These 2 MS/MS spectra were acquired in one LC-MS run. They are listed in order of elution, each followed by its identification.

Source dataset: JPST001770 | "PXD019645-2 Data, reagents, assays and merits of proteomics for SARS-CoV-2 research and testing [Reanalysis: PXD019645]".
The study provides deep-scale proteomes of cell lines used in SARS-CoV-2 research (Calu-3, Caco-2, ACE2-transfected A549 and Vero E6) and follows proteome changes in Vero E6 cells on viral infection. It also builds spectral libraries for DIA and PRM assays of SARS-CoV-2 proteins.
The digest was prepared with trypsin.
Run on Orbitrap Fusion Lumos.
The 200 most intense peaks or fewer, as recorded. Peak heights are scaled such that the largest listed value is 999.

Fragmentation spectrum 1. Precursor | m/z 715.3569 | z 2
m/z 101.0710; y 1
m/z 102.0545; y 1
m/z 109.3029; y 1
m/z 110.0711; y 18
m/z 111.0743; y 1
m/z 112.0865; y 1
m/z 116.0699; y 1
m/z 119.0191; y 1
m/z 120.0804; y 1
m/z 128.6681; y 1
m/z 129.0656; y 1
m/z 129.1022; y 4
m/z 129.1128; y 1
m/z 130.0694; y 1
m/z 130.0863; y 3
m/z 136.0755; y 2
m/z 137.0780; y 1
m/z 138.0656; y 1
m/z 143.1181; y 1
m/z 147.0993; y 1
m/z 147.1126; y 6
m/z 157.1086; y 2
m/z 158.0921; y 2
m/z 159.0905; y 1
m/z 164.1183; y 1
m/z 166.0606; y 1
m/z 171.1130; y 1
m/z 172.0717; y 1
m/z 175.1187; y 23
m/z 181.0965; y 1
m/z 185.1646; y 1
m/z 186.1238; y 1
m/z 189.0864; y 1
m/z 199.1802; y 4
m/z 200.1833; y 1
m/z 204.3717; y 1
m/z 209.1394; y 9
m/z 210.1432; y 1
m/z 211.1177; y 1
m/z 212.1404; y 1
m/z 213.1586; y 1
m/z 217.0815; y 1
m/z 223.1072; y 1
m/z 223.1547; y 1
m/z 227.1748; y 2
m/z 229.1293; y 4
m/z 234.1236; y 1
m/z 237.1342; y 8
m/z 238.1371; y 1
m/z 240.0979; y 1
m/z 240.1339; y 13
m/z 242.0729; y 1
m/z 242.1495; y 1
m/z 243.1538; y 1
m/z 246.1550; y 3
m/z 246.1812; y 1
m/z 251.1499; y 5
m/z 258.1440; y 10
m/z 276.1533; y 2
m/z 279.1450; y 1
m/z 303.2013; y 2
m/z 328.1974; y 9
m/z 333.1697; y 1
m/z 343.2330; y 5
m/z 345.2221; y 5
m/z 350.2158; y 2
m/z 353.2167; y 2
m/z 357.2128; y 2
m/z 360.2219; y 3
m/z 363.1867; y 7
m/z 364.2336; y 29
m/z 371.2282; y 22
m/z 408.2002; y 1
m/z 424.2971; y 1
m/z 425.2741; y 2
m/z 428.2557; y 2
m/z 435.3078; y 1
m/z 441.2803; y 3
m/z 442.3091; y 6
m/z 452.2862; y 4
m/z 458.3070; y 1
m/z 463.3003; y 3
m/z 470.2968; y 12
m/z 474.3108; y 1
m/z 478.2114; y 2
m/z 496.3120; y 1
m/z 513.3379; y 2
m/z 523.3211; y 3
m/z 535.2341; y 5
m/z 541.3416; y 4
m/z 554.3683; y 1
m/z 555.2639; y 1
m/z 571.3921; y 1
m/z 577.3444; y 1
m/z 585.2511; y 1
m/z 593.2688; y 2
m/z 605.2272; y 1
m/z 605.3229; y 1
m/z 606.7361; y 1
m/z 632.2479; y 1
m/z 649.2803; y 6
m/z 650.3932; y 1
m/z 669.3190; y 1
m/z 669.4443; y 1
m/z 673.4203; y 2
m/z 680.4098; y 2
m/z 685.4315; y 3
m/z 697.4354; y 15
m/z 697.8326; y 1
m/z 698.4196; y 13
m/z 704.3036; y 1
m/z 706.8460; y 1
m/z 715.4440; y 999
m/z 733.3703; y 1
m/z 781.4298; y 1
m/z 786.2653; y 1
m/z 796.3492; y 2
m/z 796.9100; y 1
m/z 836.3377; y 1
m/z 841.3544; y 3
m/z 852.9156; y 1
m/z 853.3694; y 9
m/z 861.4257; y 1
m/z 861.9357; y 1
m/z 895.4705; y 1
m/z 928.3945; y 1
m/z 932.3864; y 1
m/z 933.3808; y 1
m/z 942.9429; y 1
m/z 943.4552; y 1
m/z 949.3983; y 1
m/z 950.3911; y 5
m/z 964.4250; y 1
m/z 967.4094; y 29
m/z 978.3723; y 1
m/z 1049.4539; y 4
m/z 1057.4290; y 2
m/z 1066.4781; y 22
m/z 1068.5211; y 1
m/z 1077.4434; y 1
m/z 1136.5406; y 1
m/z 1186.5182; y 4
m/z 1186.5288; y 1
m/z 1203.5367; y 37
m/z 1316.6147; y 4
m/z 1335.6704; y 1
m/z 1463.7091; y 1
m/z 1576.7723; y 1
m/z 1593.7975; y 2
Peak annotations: {"102.0545": "Imm-E", "110.0711": "Imm-H", "111.0743": "Imm-H M+1", "120.0804": "Imm-F", "129.1022": "y1-H2O", "130.0863": "y1-NH3", "147.1126": "y1", "172.0717": "int NG", "189.0864": "int SE-CO", "199.1802": "a2", "200.1833": "a2 M+1", "209.1394": "int HV-CO", "210.1432": "int HV-CO M+1", "217.0815": "int SE", "223.1547": "int LH-CO", "227.1748": "b2", "237.1342": "int HV", "238.1371": "int HV M+1", "251.1499": "int LH", "258.1440": "y2-H2O", "276.1533": "y2", "350.2158": "int LHV", "363.1867": "y3", "364.2336": "b3", "408.2002": "int HVNG", "435.3078": "a4", "463.3003": "b4", "478.2114": "y4", "535.2341": "y5", "577.3444": "b5", "593.2688": "y11-H2O^2+", "632.2479": "y6-NH3", "649.2803": "y6", "706.8460": "precursor-NH3^2+", "781.4298": "b7", "796.3492": "y7", "836.3377": "y8-NH3", "853.3694": "y8", "895.4705": "b8", "949.3983": "y9-H2O", "950.3911": "y9-NH3", "967.4094": "y9", "1049.4539": "y10-NH3", "1066.4781": "y10", "1136.5406": "b11-H2O", "1186.5182": "y11-NH3", "1203.5367": "y11", "1316.6147": "y12"}
Candidate: ILHVNGFNGDSEK
Confidence: 99%
Calculated monoisotopic mass: 1428.6997 Da
Precursor mass error: -0.3 ppm
Bonds covered: 12 of 12
Residues the ladder does not order: none

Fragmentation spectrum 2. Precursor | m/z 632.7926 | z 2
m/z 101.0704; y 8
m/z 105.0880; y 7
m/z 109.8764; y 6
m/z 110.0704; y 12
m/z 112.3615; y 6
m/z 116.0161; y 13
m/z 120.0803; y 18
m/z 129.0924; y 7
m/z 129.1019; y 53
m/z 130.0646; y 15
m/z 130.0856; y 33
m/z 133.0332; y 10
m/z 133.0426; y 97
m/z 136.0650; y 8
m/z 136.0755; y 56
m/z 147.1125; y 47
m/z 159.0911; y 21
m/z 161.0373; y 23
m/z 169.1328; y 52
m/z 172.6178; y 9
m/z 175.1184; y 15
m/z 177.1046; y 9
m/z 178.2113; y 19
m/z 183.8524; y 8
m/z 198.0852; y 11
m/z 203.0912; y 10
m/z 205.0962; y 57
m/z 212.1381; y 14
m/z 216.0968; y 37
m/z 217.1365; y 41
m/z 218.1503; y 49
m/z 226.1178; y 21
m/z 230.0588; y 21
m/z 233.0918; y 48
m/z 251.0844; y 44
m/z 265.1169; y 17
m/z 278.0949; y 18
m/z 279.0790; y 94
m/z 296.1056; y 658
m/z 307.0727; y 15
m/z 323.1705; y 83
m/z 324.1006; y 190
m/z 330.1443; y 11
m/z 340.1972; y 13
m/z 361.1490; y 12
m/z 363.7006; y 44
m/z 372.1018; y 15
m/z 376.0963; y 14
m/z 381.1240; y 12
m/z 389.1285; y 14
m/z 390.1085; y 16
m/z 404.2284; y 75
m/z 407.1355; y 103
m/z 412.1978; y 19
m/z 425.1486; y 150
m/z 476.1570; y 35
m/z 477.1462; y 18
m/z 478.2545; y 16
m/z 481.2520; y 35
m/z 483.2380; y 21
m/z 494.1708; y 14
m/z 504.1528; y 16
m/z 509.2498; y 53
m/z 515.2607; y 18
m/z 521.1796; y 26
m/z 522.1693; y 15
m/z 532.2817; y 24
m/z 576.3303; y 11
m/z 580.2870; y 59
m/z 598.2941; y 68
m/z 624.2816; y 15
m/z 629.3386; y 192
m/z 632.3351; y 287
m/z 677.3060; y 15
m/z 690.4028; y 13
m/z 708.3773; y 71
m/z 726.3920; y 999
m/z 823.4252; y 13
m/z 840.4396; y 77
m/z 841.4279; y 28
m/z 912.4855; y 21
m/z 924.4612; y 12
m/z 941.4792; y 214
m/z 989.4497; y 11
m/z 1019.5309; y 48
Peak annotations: {"101.0704": "Imm-Q", "129.1019": "y1-H2O", "130.0856": "y1-NH3", "133.0426": "a1", "136.0755": "Imm-Y", "147.1125": "y1", "159.0911": "Imm-W", "198.0852": "int TN-H2O", "216.0968": "int TN", "218.1503": "y2", "226.1178": "int PQ", "265.1169": "int YT", "296.1056": "a2", "323.1705": "int PPQ", "324.1006": "b2", "363.7006": "y6^2+", "404.2284": "y3", "407.1355": "b3-H2O", "412.1978": "int PQW", "425.1486": "b3", "483.2380": "int PQWA", "509.2498": "int PPQW", "515.2607": "y4-NH3", "521.1796": "b4-H2O", "522.1693": "b4-NH3", "532.2817": "y4", "580.2870": "int PPQWA", "624.2816": "precursor-NH3^2+", "629.3386": "y5", "726.3920": "y6", "840.4396": "y7", "924.4612": "y8-NH3", "941.4792": "y8"}
Candidate: C[+57.0215]YTNPPQWAK
Confidence: 99%
Calculated monoisotopic mass: 1263.5706 Da
Precursor mass error: +0.0 ppm
Bonds covered: 8 of 9
Residues the ladder does not order: C1-Y2